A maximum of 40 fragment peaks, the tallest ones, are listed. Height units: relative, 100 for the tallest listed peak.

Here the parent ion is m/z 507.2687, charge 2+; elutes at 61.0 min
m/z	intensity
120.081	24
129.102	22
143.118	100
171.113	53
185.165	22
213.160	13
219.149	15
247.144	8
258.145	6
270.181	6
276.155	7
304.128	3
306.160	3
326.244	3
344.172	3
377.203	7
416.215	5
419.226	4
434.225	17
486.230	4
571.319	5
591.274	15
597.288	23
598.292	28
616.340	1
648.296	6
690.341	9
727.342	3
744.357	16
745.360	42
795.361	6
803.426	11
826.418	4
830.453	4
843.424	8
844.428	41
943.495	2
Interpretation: AVVFYGTEK
How sure: 99%
Lower-ranked matches: none found
Mods: none
Elemental formula: C48H72N10O14
Calculated monoisotopic mass: 1012.5229 Da
Bonds covered: 6 of 8
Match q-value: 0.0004
Protein's organism: Homo sapiens
Neutral mass: 1012.523 Da
Cleavage: one end was not made by the enzyme
Fragment ions:
- imm. F, 120.081
- y1-H2O, 129.102
- a2, 143.118
- b2, 171.113
- VF-CO internal, 219.149
- VF internal, 247.144
- y2-H2O, 258.145
- b3, 270.181
- y2, 276.155
- y3, 377.203
- y4-H2O, 416.215
- y4, 434.225
- y5, 597.288
- y6, 744.357
- y7, 843.424

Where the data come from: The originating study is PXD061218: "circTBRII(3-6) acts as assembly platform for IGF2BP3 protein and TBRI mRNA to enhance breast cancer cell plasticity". The sample was prepared from Homo sapiens. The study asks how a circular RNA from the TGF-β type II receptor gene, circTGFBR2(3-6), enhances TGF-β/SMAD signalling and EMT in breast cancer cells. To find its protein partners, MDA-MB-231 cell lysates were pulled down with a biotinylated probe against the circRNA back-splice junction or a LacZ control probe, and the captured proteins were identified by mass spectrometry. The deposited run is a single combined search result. Sample conditions: strain: MDA-MB-231; material: cell lysate; extract: RNA pull-down with biotinylated antisense probe, on-bead tryptic digest. Proteins were proteolysed with trypsin. Precursors were fragmented using HCD; instrument: Orbitrap Exploris 480.